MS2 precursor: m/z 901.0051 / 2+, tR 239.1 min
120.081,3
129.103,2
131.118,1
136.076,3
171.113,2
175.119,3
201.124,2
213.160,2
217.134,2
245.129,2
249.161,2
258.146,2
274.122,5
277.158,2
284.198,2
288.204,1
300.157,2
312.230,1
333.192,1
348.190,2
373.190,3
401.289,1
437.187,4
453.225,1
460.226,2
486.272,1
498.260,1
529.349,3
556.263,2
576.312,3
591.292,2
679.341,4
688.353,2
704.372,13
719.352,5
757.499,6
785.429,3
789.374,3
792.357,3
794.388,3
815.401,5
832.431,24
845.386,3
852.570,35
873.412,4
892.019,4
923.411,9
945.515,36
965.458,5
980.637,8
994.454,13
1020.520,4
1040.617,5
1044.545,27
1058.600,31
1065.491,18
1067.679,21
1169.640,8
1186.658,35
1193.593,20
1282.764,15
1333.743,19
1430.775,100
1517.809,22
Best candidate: VALSPFQLLQQNSLSR
Certainty: 99%
Runners-up: none found
Elemental formula: C80H133N23O24
Precursor error: +3.5 ppm
Intensity explained: 51%
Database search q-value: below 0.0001
Neutral mass: 1799.996 Da
Order not fixed by the main ion series: V1-A2, P5-F6, N12-S15
Fragment ions:
120.081,3 imm. F
129.103,2 n/a
131.118,1 n/a
136.076,3 n/a
171.113,2 b_2
175.119,3 y_1
201.124,2 int. LS
213.160,2 n/a
217.134,2 int. PF-CO
245.129,2 int. PF
249.161,2 n/a
258.146,2 n/a
274.122,5 n/a
277.158,2 n/a
284.198,2 b_3
288.204,1 n/a
300.157,2 n/a
312.230,1 n/a
333.192,1 n/a
348.190,2 n/a
373.190,3 int. PFQ
401.289,1 n/a
437.187,4 n/a
453.225,1 n/a
460.226,2 n/a
486.272,1 int. PFQL
498.260,1 n/a
529.349,3 n/a
556.263,2 n/a
576.312,3 y_5
591.292,2 n/a
679.341,4 n/a
688.353,2 n/a
704.372,13 y_6
719.352,5 n/a
757.499,6 n/a
785.429,3 n/a
789.374,3 n/a
792.357,3 n/a
794.388,3 n/a
815.401,5 y_7-NH3
832.431,24 y_7
845.386,3 n/a
852.570,35 n/a
873.412,4 n/a
892.019,4 n/a
923.411,9 n/a
945.515,36 y_8
965.458,5 n/a
980.637,8 n/a
994.454,13 n/a
1020.520,4 n/a
1040.617,5 n/a
1044.545,27 n/a
1058.600,31 y_9
1065.491,18 n/a
1067.679,21 n/a
1169.640,8 y_10-NH3
1186.658,35 y_10
1193.593,20 n/a
1282.764,15 n/a
1333.743,19 n/a
1430.775,100 y_12
1517.809,22 y_13

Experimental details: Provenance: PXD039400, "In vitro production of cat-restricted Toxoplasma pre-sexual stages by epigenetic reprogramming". Species listed for the study: Homo sapiens and Toxoplasma gondii RH. Sample details: strain: RH AP2XII-1 mAID / AP2XI-2 mAID; material: infected human foreskin fibroblast cells; genotype: AP2XII-1 and AP2XI-2 conditional double knockdown (auxin-inducible degron); treatment: indole-3-acetic acid (AP2 depletion); time: 48 h; medium: DMEM with 10% fetal bovine serum. Proteolytic enzyme: trypsin. Instrument for these spectra: Q Exactive HF.